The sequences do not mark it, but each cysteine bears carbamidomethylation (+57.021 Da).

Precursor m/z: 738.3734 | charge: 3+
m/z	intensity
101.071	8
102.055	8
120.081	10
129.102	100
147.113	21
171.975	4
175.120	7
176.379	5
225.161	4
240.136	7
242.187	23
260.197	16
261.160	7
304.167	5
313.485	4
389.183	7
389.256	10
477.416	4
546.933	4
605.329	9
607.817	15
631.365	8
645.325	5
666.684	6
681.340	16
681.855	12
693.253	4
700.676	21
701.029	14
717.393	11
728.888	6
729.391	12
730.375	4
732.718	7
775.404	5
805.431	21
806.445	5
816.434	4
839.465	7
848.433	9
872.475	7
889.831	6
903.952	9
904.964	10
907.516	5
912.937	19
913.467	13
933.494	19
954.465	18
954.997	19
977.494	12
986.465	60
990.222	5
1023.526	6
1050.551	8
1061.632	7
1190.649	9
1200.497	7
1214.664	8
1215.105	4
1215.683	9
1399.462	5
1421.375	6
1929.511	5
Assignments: 101.071: imm(Q); 102.055: imm(E); 120.081: imm(F); 129.102: y1-H2O; 147.113: y1; 225.161: b2-NH3; 242.187: b2; 260.197: y2; 389.256: b3; 700.676: y17+++; 805.431: y7; 912.937: b15++; 933.494: y8; 954.465: y16-CH4SO++; 986.465: y16++
Potential peptides:
1. LKFEM[Oxidation]TEQEKQSITDELK [0.90]
Molecular formula: C95H157N23O35S | Theoretical neutral mass: 2212.0933 Da | Error: +2.3 ppm | Cleavages seen: 8 of 17 | Residues the ladder does not order: E4-K10, S12-D15

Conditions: The sample comes from Homo sapiens. The proteins had been digested by trypsin. Fragmentation = HCD.